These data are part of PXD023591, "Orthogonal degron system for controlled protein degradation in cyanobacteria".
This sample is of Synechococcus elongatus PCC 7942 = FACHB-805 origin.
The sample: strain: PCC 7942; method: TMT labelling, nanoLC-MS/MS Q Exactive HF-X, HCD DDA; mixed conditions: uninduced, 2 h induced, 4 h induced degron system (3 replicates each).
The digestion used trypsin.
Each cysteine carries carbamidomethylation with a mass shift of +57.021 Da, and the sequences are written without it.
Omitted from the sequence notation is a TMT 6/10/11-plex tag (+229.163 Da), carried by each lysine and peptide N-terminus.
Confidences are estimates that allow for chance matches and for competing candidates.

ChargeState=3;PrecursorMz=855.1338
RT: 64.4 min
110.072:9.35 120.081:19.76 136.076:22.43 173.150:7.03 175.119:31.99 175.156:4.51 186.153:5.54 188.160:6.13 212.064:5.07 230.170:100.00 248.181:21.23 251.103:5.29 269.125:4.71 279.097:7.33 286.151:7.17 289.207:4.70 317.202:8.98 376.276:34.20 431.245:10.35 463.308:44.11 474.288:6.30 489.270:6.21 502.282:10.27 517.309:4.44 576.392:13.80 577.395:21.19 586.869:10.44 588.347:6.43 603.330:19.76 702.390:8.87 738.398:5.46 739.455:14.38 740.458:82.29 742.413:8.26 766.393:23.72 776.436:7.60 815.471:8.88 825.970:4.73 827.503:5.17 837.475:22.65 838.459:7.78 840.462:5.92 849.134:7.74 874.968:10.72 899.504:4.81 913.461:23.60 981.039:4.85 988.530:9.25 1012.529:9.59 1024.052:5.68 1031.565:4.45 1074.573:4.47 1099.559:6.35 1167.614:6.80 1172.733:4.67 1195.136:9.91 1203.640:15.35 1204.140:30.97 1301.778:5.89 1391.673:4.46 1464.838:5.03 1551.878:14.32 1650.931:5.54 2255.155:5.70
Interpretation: SNATYFVSYEKLNATLQR - near certain, 99%
Modifications: only the fixed ones; Intensity explained: 54%; Backbone bonds with an ion: 16 of 17; Order not fixed by the main ion series: L16-Q17
Matched peaks: tag ion at 230.17, y1 at 175.12, b5 at 766.39, b6 at 913.46, imm(Y) at 136.08, imm(F) at 120.08, b4 at 603.33, y11 at 1551.88, b11^2+ at 874.97, y8^2+ at 586.87, b2 at 431.25, b3 at 502.28, b17^2+ at 1195.14, b7 at 1012.53, b13^2+ at 988.53, b1 at 317.20, y7 at 815.47, y6 at 702.39, parent-H2O^3+ at 849.13, y11^2+ at 776.44, y2-NH3 at 286.15, y5 at 588.35, b8 at 1099.56, a3 at 474.29, y9 at 1301.78, b14^2+ at 1024.05, y12 at 1650.93, a5 at 738.40, int(SY) at 251.10, y10 at 1464.84, y14^2+ at 981.04, y13^2+ at 899.50, y12^2+ at 825.97, a1 at 289.21, y8 at 1172.73, b15^2+ at 1074.57, b10 at 1391.67, y15^2+ at 1031.57, y4 at 517.31